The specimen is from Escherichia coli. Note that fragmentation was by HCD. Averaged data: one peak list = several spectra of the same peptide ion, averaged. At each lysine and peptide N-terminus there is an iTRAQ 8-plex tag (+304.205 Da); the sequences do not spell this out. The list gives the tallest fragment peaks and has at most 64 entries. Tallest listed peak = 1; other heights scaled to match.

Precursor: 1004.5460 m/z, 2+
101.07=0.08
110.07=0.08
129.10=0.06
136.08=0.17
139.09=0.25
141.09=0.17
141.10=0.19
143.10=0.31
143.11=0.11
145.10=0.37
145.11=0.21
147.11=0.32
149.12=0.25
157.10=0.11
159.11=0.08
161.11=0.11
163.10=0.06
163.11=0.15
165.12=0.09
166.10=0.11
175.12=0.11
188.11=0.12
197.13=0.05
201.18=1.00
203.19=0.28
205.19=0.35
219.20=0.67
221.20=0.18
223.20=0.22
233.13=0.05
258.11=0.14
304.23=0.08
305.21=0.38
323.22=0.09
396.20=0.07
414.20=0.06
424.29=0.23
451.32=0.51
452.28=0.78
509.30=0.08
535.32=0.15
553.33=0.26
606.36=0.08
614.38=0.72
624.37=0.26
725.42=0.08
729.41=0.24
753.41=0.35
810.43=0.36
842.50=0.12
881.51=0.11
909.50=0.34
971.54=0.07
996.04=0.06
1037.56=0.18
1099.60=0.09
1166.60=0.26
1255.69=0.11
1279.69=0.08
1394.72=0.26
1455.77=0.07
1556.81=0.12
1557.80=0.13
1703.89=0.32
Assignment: FTAEGVQEIDYK
Posterior probability: 99%
Modifications: only the fixed ones
Molecular formula: C77[13C]14H142N20[15N]2O28
Intensity explained: 52%
Protein: Small ribosomal subunit protein bS18 (rpsR, P0A7T7)
Order not fixed by the main ion series: none
Peak identities:
- imm. Q, 101.07
- GV-CO internal, 129.10
- imm. Y, 136.08
- GV internal, 157.10
- QE internal, 258.11
- whole tag, 305.21
- EGVQ internal, 414.20
- a1, 424.29
- y1, 451.32
- b1, 452.28
- b2-H2O, 535.32
- b2, 553.33
- b3-H2O, 606.36
- y2, 614.38
- b3, 624.37
- a4, 725.42
- y3, 729.41
- b4, 753.41
- b5, 810.43
- y4, 842.50
- a6, 881.51
- b6, 909.50
- y5, 971.54
- prec-NH3²⁺, 996.04
- b7, 1037.56
- y6, 1099.60
- b8, 1166.60
- y8, 1255.69
- b9, 1279.69
- b10, 1394.72
- y10, 1455.77
- y11, 1556.81
- y11 M+1, 1557.80